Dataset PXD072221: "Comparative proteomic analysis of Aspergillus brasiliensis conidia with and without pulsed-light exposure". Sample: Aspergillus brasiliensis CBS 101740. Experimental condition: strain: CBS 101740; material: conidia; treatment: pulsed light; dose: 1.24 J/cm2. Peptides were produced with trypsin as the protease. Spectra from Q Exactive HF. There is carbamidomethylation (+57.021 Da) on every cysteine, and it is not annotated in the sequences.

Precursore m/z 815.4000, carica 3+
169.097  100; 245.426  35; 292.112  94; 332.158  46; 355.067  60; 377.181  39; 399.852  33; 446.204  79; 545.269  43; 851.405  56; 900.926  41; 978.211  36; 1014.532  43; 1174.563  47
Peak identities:
  1014.532 y10
  1174.563 y11
  851.405 y16(2+)
  900.926 y17(2+)
  169.097 b2
  332.158 b3
  446.204 b4
  545.269 b5
  377.181 int. YNV
Best candidate: PAYNVVVFAGDHCGPEVTAEAIK (90%)
Calculated monoisotopic mass: 2443.1842 Da
Protein match: 3-isopropylmalate dehydrogenase (ASPBRDRAFT_39306, A0A1L9URB3)
Location: 2-24
Species: Aspergillus brasiliensis
Observed mass: 2443.178 Da
Residues the ladder does not order: P1-A2, F8-H12, G14-K23